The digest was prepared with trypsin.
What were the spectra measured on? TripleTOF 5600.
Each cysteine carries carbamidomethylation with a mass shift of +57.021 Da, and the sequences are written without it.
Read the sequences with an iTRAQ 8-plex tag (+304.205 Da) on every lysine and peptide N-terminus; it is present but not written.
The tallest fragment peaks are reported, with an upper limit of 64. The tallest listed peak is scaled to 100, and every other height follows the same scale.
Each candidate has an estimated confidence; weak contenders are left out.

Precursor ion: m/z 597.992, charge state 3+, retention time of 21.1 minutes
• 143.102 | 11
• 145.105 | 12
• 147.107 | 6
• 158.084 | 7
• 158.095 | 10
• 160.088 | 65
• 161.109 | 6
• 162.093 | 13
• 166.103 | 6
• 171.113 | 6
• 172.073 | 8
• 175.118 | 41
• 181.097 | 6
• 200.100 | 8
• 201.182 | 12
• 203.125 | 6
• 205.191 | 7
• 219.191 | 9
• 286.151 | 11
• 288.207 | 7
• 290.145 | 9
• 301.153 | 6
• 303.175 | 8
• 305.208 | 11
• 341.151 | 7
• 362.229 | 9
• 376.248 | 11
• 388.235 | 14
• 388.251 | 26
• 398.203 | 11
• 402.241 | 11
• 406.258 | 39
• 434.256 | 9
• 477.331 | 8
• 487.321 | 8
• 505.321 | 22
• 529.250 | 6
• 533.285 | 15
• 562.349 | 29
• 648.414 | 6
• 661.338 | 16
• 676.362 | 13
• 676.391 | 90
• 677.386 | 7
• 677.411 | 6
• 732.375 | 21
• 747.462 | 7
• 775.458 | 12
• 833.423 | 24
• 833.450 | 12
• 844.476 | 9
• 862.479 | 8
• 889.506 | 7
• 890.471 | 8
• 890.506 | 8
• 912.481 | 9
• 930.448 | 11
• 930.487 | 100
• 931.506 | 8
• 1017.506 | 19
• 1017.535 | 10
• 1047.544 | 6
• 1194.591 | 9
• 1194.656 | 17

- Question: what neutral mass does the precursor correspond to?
  That works out to 1790.954 Da: (m/z − 1.00728) × 3.

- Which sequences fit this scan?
  - TVGNVSPTAQMVQR (99%)

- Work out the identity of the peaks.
  930.487,y8
676.391,b4
175.118,y1
406.258,b1
562.349,b3
833.423,y7
505.321,b2
732.375,y6
1017.506,y9
661.338,y5
533.285,y4
775.458,b5
286.151,y2-17
305.208,tag ion
398.203,int. NVSP
402.241,y3
158.095,y1-17
844.476,b6-18
912.481,y8-18
862.479,b6
303.175,y2
487.321,b2-18
200.100,int. AQ
477.331,a2
747.462,a5

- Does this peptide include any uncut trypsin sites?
  It has none.